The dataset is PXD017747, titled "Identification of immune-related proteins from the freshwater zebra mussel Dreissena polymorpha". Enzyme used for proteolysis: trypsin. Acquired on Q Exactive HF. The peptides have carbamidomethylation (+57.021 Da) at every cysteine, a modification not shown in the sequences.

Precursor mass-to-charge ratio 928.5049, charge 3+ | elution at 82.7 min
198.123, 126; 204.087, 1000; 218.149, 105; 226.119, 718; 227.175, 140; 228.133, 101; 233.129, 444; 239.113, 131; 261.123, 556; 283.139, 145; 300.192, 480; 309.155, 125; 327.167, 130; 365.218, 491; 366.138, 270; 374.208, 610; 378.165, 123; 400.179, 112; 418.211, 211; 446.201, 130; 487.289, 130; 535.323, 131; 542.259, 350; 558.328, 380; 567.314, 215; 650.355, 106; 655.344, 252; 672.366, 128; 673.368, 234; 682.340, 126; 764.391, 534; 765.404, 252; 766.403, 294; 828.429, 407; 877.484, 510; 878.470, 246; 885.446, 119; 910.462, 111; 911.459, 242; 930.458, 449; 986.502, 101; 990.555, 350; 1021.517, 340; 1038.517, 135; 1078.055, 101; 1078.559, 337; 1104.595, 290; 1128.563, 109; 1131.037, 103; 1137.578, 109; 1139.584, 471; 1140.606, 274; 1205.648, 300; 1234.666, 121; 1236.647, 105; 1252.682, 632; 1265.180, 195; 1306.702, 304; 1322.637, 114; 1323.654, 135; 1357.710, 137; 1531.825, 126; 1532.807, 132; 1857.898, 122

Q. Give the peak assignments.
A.
218.149  y2
365.218  y3
535.323  y5
650.355  y6
764.391  y7
877.484  y8
990.555  y9
1104.595  y10
1205.648  y11
1306.702  y12
1531.825  y14
766.403  y14 2+
378.165  b3
828.429  b7
1252.682  b11
673.368  b6-H2O
911.459  b8-H2O
1234.666  b11-H2O
309.155  int. PQT-H2O
327.167  int. PQT
400.179  int. NDAV
542.259  int. PQTTN
655.344  int. PQTTNL

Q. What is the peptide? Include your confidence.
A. VDYITVHTPLIPQTTNLINDAVFAK, near certain

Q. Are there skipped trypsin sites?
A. None were missed.

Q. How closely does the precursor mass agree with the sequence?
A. m/z (calc) = 928.5041; error = +0.8 ppm.

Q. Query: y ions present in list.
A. y2, y3, y5, y6, y7, y8, y9, y10, y11, y12 and y14.